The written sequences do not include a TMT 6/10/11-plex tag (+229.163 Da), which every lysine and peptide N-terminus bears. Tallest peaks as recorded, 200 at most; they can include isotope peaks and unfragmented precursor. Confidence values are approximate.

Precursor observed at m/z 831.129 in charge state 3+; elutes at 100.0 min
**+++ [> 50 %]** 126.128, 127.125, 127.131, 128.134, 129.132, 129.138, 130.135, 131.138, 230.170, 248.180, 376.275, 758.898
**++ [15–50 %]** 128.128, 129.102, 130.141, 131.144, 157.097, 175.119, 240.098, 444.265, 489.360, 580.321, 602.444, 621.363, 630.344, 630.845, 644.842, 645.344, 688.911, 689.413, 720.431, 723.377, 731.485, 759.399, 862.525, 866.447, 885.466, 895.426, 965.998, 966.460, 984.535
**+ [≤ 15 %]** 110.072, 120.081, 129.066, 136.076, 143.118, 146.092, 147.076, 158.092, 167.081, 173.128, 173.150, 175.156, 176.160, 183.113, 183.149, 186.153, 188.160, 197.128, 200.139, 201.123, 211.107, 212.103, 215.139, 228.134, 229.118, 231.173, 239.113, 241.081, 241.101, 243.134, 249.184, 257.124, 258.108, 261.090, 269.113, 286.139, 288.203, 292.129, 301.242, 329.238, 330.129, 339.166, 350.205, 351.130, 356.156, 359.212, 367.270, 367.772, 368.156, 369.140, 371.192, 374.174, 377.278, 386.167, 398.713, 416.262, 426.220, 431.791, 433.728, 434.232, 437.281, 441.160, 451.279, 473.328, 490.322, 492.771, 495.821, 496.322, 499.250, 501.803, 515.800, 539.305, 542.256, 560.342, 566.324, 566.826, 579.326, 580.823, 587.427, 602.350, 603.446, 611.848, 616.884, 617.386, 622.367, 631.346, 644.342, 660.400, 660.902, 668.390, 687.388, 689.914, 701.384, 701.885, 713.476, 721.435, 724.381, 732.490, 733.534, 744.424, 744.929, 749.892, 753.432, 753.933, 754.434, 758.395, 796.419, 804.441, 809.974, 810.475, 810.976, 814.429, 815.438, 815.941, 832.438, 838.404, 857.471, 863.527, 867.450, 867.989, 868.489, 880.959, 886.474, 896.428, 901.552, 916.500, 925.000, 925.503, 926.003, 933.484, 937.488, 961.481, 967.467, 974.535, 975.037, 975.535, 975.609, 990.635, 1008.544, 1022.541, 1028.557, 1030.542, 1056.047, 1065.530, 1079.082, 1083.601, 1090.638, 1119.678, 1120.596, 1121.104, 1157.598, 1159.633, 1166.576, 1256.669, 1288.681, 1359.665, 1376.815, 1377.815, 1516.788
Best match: KGAGEEEEIDIMELLK - 0.99
Chemical formula: C101[13C]12H190N21[15N]3O35S | Theoretical neutral mass: 2490.3860 Da | Cleavages seen: 12 of 15 | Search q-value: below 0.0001 | Protein's organism: Equus caballus | Neutral mass: 2490.365 Da
Interpreted peaks: 126.128 -> reporter ion | 127.125 -> reporter ion | 127.131 -> reporter ion | 128.128 -> reporter ion | 128.134 -> reporter ion | 129.132 -> reporter ion | 129.138 -> reporter ion | 130.135 -> reporter ion | 130.141 -> reporter ion | 131.138 -> reporter ion | 131.144 -> reporter ion | 230.170 -> tag ion | 231.173 -> tag ion M+1 | 240.098 -> internal AGE-H2O | 241.101 -> internal AGE-H2O M+1 | 258.108 -> internal AGE | 374.174 -> internal IME | 376.275 -> y1 | 377.278 -> y1 M+1 | 451.279 -> b5++ | 489.360 -> y2 | 515.800 -> b6++ | 580.321 -> b7++ | 580.823 -> b7++ M+1 | 587.427 -> b1 | 602.444 -> y3 | 603.446 -> y3 M+1 | 644.842 -> b8++ | 645.344 -> b8++ M+1 | 701.384 -> b9++ | 701.885 -> b9++ M+1 | 713.476 -> y4-H2O | 731.485 -> y4 | 732.490 -> y4 M+1 | 749.892 -> b10-H2O++ | 758.898 -> b10++ | 759.399 -> b10++ M+1 | 815.438 -> b11++ | 815.941 -> b11++ M+1 | 862.525 -> y5 | 863.527 -> y5 M+1 | 880.959 -> b12++ | 901.552 -> b5 | 975.609 -> y6 | 1090.638 -> y7 | 1159.633 -> b7 | 1288.681 -> b8 | 1516.788 -> b10

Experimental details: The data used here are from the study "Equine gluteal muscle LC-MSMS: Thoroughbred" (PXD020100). Sample from Equus caballus. Sample details: strain: Thoroughbred; material: gluteus medius muscle; mixed groups: 5 RER-susceptible and 5 control horses in one TMT11 multiplex. Peptides were produced with trypsin as the protease. Which instrument? Q Exactive HF.